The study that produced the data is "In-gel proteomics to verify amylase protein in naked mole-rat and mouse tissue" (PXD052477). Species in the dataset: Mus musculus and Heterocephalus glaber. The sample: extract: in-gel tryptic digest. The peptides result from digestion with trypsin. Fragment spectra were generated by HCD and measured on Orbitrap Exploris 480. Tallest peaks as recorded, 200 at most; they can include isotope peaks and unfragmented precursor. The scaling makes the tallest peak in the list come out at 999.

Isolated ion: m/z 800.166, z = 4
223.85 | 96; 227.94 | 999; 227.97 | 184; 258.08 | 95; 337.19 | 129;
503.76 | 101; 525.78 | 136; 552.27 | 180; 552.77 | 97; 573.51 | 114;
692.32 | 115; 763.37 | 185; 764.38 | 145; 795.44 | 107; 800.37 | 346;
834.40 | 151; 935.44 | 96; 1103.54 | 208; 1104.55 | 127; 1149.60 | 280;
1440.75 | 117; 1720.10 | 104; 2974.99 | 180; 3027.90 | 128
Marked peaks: y6 (692.32) | y7 (763.37) | y8 (834.40) | y9 (935.44) | y11 (1103.54) | y11²⁺ (552.27) | b11²⁺ (525.78) | b12 (1149.60) | PAPA internal (337.19) | y11²⁺+i (552.77) | y7+i (764.38) | y11+i (1104.55)
Candidates, best first:
#1 HKQGSTPAATAVPVQDGLPAPAPATAATQSNSR	60%
Neutral mass: 3196.635 Da